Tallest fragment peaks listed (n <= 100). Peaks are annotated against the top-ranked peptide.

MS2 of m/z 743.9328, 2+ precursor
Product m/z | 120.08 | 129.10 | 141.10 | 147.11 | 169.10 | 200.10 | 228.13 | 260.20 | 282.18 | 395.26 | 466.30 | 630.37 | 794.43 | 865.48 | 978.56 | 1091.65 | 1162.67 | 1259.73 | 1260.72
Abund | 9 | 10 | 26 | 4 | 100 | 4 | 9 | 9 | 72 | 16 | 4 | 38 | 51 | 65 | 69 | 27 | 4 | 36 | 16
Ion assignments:
147.11: y1 +K
260.20: y2 +L
794.43: y7
865.48: y8 +A
978.56: y9 +L
1091.65: y10 +I
1162.67: y11 +A
1259.73: y12 +P
630.37: y12^2
228.13: b3 +GAV
129.10: y1-H2O
141.10: internal-PA-CO
169.10: internal-PA
282.18: internal-PAI
395.26: internal-PAIL
466.30: internal-PAILA
Call: GAVPAILAGNTYVLK (prob. 70%) / GAVPALLAGNTYVLK (prob. 25%)
Precursor neutral mass: 1485.851 Da

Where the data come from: The sample material stems from Pseudomonas putida KT2440. Recorded for this sample: strain: PaW85 (KT2440 isogenic); material: whole cells; genotype: truA deletion; medium: M9 glucose + casamino acids; time: mid-log phase. Proteolysis was carried out with trypsin. Measurements were performed with LTQ Orbitrap XL as the instrument.